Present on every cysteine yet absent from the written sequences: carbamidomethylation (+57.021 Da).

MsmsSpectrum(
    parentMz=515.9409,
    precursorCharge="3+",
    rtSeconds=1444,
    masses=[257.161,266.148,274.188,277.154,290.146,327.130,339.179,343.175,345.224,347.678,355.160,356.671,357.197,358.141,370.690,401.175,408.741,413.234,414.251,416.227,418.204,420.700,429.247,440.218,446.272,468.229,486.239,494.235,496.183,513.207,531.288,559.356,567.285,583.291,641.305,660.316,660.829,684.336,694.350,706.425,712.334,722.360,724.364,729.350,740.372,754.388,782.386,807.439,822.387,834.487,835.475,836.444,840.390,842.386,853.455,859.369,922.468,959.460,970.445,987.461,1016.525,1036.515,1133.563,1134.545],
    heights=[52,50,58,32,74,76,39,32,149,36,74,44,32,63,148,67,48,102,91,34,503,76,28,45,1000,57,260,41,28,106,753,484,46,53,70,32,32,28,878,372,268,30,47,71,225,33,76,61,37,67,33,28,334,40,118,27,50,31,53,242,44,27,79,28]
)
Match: KPMEPEQFITAVR 0.99
Modified residues: none
Formula: C69H112N18O20S
Monoisotopic mass: 1544.8021 Da
Precursor mass error: -0.8 ppm
Matched intensity: 48%
Species: Myxococcus xanthus
Order not fixed by the main ion series: K1-P2, V12-R13
Peak identities:
m/z 274.188: y(2)
m/z 345.224: y(3)
m/z 446.272: y(4)
m/z 559.356: y(5)
m/z 706.425: y(6)
m/z 834.487: y(7)
m/z 660.829: y(11)²⁺
m/z 357.197: b(3)
m/z 486.239: b(4)
m/z 583.291: b(5)
m/z 712.334: b(6)
m/z 356.671: b(6)²⁺
m/z 840.390: b(7)
m/z 420.700: b(7)²⁺
m/z 987.461: b(8)
m/z 494.235: b(8)²⁺
m/z 257.161: y(2)-NH3
m/z 429.247: y(4)-NH3
m/z 408.741: y(7)-H2O²⁺
m/z 468.229: b(4)-H2O
m/z 822.387: b(7)-H2O
m/z 684.336: a(6)
m/z 959.460: a(8)
m/z 355.160: internal PEQ
m/z 358.141: internal PME

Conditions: The sample comes from Myxococcus xanthus. The sample: material: cells; treatment: biotin 100 µM and cephalexin 35 µg/ml; time: 4 h; medium: 1% CTT liquid medium; extract: streptavidin enrichment of biotinylated proteins, on-bead tryptic digest. Proteolytic enzyme: trypsin. MS instrument: Orbitrap Exploris 480 | fragmentation: HCD.